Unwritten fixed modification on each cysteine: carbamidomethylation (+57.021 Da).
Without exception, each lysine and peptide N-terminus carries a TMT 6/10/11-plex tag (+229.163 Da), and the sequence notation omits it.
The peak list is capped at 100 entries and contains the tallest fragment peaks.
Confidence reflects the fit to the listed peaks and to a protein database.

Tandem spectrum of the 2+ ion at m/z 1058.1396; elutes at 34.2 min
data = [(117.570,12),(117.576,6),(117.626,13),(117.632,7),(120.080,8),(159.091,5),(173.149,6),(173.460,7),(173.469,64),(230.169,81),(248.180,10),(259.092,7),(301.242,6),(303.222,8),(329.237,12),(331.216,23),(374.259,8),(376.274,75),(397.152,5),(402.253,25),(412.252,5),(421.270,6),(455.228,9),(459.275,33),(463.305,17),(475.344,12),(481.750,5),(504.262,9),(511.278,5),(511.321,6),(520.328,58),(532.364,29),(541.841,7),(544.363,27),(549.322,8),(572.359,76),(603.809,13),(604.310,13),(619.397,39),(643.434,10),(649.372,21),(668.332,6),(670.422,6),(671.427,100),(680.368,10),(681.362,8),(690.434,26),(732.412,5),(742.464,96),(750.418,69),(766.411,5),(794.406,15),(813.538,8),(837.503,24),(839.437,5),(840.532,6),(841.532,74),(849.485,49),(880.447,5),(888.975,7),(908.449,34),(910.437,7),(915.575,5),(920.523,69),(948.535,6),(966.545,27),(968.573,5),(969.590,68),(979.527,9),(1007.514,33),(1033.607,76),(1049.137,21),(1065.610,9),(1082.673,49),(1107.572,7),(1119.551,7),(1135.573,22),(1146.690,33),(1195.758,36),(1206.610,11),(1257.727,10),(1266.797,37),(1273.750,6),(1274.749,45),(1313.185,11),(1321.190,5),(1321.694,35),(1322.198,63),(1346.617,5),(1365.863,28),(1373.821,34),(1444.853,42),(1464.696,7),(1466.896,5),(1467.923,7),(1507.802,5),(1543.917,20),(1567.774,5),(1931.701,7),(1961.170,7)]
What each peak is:
376.274	y1 +K
463.305	y2 +S
520.328	y3 +G
649.372	y4 +E
750.418	y5 +T
849.485	y6 +V
920.523	y7 +A
1033.607	y8 +L
1146.690	y9 +I
1274.749	y10 +Q
1373.821	y11 +V
1444.853	y12 +A
1543.917	y13 +V
331.216	b1 +T
402.253	b2 +A
459.275	b3 +G
572.359	b4 +L
671.427	b5 +V
742.464	b6 +A
841.532	b7 +V
969.590	b8 +Q
1082.673	b9 +I
1195.758	b10 +L
1266.797	b11 +A
1365.863	b12 +V
732.412	y5-H2O
1257.727	y10-NH3
303.222	a1
374.259	a2
544.363	a4
643.434	a5
813.538	a7
1049.137	precursor-H2O²⁺
412.252	int AVQI
230.169	whole tag
Interpretation: TAGLVAVQILAVTEGSK, probability 99%
PTMs: only the fixed ones; Calculated monoisotopic mass: 2114.2717 Da; Mass error: -3.3 ppm; Intensity explained: 64%; Cleavages seen: 16 of 16; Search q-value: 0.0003; Species: Chaetomium thermophilum

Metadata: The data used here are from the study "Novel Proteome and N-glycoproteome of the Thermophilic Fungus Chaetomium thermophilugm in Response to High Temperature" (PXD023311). Sampled organism(s): Thermochaetoides thermophila. Sample details: strain: CGMCC 3.17990; material: mycelium; medium: CCM medium; time: 3 days growth; temperature: 30, 50 and 55 °C mixed in one TMT set; fraction: 4. The proteins underwent trypsin digestion. Spectra from Q Exactive Plus, fragmentation method HCD.